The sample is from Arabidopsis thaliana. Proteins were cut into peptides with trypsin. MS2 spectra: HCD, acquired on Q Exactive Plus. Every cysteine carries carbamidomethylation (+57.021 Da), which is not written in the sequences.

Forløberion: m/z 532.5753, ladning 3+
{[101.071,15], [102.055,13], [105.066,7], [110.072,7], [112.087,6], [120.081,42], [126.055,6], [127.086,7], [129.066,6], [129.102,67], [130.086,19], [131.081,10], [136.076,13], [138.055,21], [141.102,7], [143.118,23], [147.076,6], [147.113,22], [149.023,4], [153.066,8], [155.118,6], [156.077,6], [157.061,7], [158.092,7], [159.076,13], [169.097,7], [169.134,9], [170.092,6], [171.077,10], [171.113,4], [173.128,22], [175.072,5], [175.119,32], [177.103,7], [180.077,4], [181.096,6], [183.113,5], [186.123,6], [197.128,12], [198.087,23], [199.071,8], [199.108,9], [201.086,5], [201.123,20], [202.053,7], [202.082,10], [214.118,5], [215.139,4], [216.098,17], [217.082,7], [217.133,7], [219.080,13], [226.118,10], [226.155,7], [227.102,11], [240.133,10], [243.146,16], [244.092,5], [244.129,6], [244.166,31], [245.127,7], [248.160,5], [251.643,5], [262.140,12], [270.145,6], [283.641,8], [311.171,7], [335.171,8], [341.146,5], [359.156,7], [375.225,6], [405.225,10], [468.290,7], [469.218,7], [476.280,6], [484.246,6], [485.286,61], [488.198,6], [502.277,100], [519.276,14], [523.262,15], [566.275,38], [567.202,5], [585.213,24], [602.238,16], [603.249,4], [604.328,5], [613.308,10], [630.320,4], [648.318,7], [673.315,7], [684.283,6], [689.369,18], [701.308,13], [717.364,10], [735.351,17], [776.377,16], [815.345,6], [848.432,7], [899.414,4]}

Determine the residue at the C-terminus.
Arginine, R.

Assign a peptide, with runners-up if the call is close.
1. KDDENVNSQPFM[Oxidation]R (prob. 99%)

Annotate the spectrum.
101.07 -> Imm-Q; 102.06 -> Imm-E; 112.09 -> Imm-R-NH3; 120.08 -> Imm-F; 153.07 -> y2-NH3²⁺; 158.09 -> y1-NH3; 171.08 -> b3-H2O²⁺; 175.12 -> y1; 226.12 -> b2-H2O; 227.10 -> b2-NH3; 244.13 -> b2; 251.64 -> y4-CH4SO²⁺; 283.64 -> y4²⁺; 341.15 -> b3-H2O; 359.16 -> b3; 405.23 -> y3-CH4SO; 469.22 -> y3; 488.20 -> b4; 502.28 -> y4-CH4SO; 566.28 -> y4; 585.21 -> b5-NH3; 602.24 -> b5; 673.32 -> a6; 684.28 -> b6-NH3; 701.31 -> b6; 717.36 -> y6-CH4SO; 815.35 -> b7

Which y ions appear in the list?
y1, y3 and y4.

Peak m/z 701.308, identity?
Peak at m/z 701.308, assigned b6: the first 6 residues (KDDENV), charge 1+.

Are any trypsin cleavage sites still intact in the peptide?
Missed sites: 1, after K1.

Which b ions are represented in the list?
b2, b3, b4, b5, b6 and b7.